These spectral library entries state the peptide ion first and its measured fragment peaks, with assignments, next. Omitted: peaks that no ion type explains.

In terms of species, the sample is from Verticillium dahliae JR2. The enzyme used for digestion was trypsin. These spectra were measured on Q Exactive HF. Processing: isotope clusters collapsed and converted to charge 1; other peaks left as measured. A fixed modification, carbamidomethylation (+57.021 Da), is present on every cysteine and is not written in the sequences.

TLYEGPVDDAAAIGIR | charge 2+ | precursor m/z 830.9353
187.144 (1.000) [a2]
1154.624 (0.907) [y12]
1097.586 (0.894) [y11]
215.138 (0.795) [b2]
136.075 (0.572) [imm(Y)]
671.423 (0.227) [y7]
786.444 (0.226) [y8]
901.466 (0.212) [y9]
1283.654 (0.199) [y13]
175.118 (0.156) [y1]
345.225 (0.142) [y3]
293.111 (0.119) [int(YE)]
265.118 (0.096) [int(YE-CO)]
Estimated confidence: 0.90

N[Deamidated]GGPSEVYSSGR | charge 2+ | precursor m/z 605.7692
569.269 (1.000) [y5]
668.338 (0.894) [y6]
981.464 (0.525) [y9]
884.412 (0.500) [y8]
797.381 (0.486) [y7]
406.205 (0.433) [y4]
173.055 (0.120) [b2]
319.172 (0.099) [y3]
230.078 (0.084) [b3]
185.093 (0.081) [int(PS)]
127.087 (0.081) [int(GP-CO)]
157.097 (0.075) [int(PS-CO)]
525.193 (0.071) [b6-H2O]
314.136 (0.069) [int(PSE)]
296.124 (0.068) [int(PSE-H2O)]
155.081 (0.068) [int(GP)]
167.081 (0.061) [int(PS-H2O)]
371.157 (0.061) [int(GPSE)]
1038.486 (0.057) [y10]
145.061 (0.057) [a2]
396.150 (0.057) [b5-H2O]
779.364 (0.057) [y7-H2O]
866.400 (0.056) [y8-H2O]
413.203 (0.056) [int(PSEV)]
175.119 (0.053) [y1]
1095.505 (0.053) [y11]
482.230 (0.052) [y9-H2O++]
543.204 (0.045) [b6]
232.140 (0.044) [y2]
242.114 (0.039) [int(GPS)]
433.701 (0.026) [y8-H2O++]
Estimated confidence: 0.99

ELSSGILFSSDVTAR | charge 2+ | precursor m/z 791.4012
995.514 (1.000) [y9]
882.432 (0.848) [y8]
735.364 (0.397) [y7]
1165.609 (0.244) [y11]
1339.665 (0.145) [y13]
587.306 (0.125) [b6]
1021.504 (0.115) [b10]
474.214 (0.071) [b5]
1252.643 (0.068) [y12]
648.328 (0.066) [y6]
Estimated confidence: 0.90